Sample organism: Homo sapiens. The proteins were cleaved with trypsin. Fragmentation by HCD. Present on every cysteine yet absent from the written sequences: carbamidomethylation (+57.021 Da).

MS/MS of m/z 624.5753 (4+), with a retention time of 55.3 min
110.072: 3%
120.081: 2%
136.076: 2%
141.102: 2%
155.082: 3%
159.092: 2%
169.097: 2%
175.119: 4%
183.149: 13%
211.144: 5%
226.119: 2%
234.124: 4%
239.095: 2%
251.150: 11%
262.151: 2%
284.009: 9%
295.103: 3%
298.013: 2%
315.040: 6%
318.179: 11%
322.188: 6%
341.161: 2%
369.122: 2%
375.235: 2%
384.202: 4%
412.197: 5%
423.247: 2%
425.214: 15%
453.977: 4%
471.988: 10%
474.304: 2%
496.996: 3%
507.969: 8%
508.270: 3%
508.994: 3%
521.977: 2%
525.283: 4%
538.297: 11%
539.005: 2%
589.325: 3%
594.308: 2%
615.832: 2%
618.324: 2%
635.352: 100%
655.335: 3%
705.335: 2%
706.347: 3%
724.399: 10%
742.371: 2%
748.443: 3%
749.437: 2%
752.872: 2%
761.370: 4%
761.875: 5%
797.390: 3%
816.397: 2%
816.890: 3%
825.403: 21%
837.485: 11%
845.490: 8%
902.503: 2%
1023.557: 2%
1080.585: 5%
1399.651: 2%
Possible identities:
- LHAWFSWLHQSQAGPLPLSYR as its M+1 isotope [90%]
Modified residues: none | Formula: C119H168N32O28 | Protein match: Mannosyl-oligosaccharide glucosidase (MOGS, Q13724) | Location: 541-561 | Organism: Homo sapiens | Neutral mass: 2494.272 Da (M+1 peak) | Order not shown by the fragments: L1-H2, W7-Q12, P15-L16, S19-Y20
Ions assigned:
m/z 110.072: imm H
m/z 120.081: imm F
m/z 136.076: imm Y
m/z 155.082: GP internal
m/z 159.092: imm W
m/z 175.119: y1
m/z 183.149: PL-CO internal
m/z 211.144: PL internal
m/z 226.119: AGP internal
m/z 251.150: b2
m/z 318.179: y5 2+
m/z 322.188: b3
m/z 423.247: y7 2+
m/z 425.214: y3
m/z 508.270: b4
m/z 538.297: y4
m/z 618.324: y5-NH3
m/z 635.352: y5
m/z 655.335: b5
m/z 742.371: b6
m/z 761.370: b12 2+
m/z 761.875: b12 2+ isotope
m/z 816.397: b14-H2O 2+
m/z 816.890: b14-NH3 2+
m/z 825.403: b14 2+
m/z 845.490: y7
m/z 902.503: y8